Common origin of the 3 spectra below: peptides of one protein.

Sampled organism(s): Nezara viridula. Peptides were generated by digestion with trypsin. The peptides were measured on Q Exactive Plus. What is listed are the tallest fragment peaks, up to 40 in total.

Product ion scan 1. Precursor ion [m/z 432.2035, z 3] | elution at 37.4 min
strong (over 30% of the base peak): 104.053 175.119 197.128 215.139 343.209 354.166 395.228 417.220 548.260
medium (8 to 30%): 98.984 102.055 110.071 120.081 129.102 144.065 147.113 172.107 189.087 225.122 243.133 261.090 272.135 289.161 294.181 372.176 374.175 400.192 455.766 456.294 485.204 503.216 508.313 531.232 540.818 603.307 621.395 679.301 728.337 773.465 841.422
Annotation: [(102.055, "a1"), (104.053, "immonium M"), (175.119, "y1"), (215.139, "a2"), (225.122, "b2-H2O"), (243.133, "b2"), (261.090, "internal EM"), (272.135, "y2-NH3"), (289.161, "y2"), (354.166, "b3-H2O"), (372.176, "b3"), (374.175, "internal LEM"), (400.192, "y3-NH3"), (417.220, "y3"), (485.204, "b4-H2O"), (503.216, "b4"), (531.232, "y4-NH3"), (548.260, "y4"), (679.301, "y5")]
Assignment: ELEMLMMQNR (prob. 99%)

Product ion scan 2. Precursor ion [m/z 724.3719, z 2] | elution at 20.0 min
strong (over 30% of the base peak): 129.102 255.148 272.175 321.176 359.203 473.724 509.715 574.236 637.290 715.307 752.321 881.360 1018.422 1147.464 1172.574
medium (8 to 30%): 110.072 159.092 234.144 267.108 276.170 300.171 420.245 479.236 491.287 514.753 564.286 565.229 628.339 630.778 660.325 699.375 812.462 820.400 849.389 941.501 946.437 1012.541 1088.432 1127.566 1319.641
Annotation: [(110.072, "immonium H"), (129.102, "y1-H2O"), (234.144, "y2"), (276.170, "b2"), (321.176, "y3"), (420.245, "y4"), (479.236, "b8^2+"), (491.287, "y5"), (514.753, "b9^2+"), (564.286, "b10^2+"), (628.339, "y6"), (660.325, "y12^2+"), (699.375, "y7"), (812.462, "y8"), (820.400, "b7"), (941.501, "y9"), (1012.541, "y10"), (1127.566, "b10"), (1172.574, "y11"), (1319.641, "y12")]
Assignment: KFC(cam)AEIAHAVSSK (prob. 99%)

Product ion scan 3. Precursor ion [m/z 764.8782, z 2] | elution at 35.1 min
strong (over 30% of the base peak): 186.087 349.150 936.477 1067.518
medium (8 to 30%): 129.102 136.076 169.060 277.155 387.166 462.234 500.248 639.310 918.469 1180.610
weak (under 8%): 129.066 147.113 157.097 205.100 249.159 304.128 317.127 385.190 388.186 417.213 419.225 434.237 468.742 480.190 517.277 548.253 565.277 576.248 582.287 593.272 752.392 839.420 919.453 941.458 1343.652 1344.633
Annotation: [(129.102, "y1-H2O"), (136.076, "immonium Y"), (147.113, "y1"), (169.060, "b2-NH3"), (186.087, "b2"), (249.159, "internal YL-CO"), (277.155, "internal YL"), (349.150, "b3"), (419.225, "y4"), (434.237, "a4"), (462.234, "b4"), (468.742, "y9^2+"), (565.277, "a5"), (576.248, "b5-NH3"), (582.287, "y5"), (593.272, "b5"), (639.310, "y6"), (752.392, "y7"), (839.420, "y8"), (918.469, "y9-H2O"), (919.453, "y9-NH3"), (936.477, "y9"), (1067.518, "y10"), (1180.610, "y11"), (1343.652, "y12")]
Assignment: GQYLMPSIGYGTNK (prob. 99%)

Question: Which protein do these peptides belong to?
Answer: 60S ribosomal protein L32 (NEZAVI_LOCUS2693, A0A9P0E7W0).

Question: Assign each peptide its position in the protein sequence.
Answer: GQYLMPSIGYGTNK (50-63), ELEMLMMQNR (83-92), KFCAEIAHAVSSK (93-105).

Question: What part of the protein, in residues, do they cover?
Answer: They account for 37 of the protein's 134 residues (28%).